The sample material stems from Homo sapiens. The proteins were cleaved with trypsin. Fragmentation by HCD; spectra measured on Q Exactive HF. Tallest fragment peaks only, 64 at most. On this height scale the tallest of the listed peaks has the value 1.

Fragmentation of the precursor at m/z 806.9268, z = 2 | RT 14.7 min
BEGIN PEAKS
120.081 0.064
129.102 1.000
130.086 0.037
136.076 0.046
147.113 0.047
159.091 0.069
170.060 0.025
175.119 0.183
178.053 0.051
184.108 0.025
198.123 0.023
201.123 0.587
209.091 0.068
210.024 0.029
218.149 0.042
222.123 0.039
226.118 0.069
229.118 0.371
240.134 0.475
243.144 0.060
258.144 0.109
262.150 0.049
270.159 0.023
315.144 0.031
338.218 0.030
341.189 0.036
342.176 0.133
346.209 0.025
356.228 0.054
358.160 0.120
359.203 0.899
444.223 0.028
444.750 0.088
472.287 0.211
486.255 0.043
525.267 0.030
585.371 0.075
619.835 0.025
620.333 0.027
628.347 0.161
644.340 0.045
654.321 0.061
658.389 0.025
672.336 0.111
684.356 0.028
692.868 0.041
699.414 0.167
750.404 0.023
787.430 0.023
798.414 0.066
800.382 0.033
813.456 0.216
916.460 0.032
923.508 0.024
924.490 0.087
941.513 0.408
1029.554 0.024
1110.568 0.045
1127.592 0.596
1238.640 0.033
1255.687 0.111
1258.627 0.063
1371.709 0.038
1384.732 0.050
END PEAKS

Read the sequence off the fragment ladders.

The precursor ion (m/z 806.9268, charge 2+) has a neutral mass of 1611.839 Da.

Here is the y series, read from the C-terminus and starting from water plus a proton (19.018):
y1 175.119: +156.101 = R
y2 262.150: +87.031 = S
y3 359.203: +97.053 = P
y4 472.287: +113.084 = L/I
y5 585.371: +113.084 = L/I
y6 699.414: +114.043 = N
y7 813.456: +114.042 = N
y8 941.513: +128.057 = Q
y9 1127.592: +186.079 = W
y10 1255.687: +128.095 = K
y11 1384.732: +129.045 = E
MH+ minus the last y ion: 228.11 = maybe D + L/I, or E + V; order not shown

Reading from the N-terminal end, the b series starts at a proton (1.007):
b2 229.118: +228.111 = maybe D + L/I, or E + V, or M + P; order not shown
b3 358.160: +129.042 = E
b4 486.255: +128.095 = K
b5 672.336: +186.081 = W

Result: [228.111]EKWQNNLLPSR, incomplete where a mass is shown. Read L as L or I.

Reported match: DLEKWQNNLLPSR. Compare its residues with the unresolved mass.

- DL: calculated 228.111, observed 228.111
Its calculated mass is 1611.837 Da, and the precursor gives 1611.839.

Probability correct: 0.99
Ion assignments:
m/z 159.091: immonium W
m/z 175.119: y(1)
m/z 201.123: a(2)
m/z 229.118: b(2)
m/z 240.134: internal-EK-H2O
m/z 258.144: internal-EK
m/z 262.150: y(2)
m/z 315.144: internal-WQ
m/z 341.189: y(3)-H2O
m/z 342.176: y(3)-NH3
m/z 358.160: b(3)
m/z 359.203: y(3)
m/z 444.223: internal-EKW
m/z 472.287: y(4)
m/z 486.255: b(4)
m/z 585.371: y(5)
m/z 619.835: y(10)-NH3++
m/z 620.333: y(10)-NH3++ isotope
m/z 628.347: y(10)++
m/z 644.340: a(5)
m/z 654.321: b(5)-H2O
m/z 672.336: b(5)
m/z 684.356: y(11)-NH3++
m/z 692.868: y(11)++
m/z 699.414: y(6)
m/z 798.414: prec-NH3++
m/z 813.456: y(7)
m/z 923.508: y(8)-H2O
m/z 924.490: y(8)-NH3
m/z 941.513: y(8)
m/z 1110.568: y(9)-NH3
m/z 1127.592: y(9)
m/z 1255.687: y(10)
m/z 1384.732: y(11)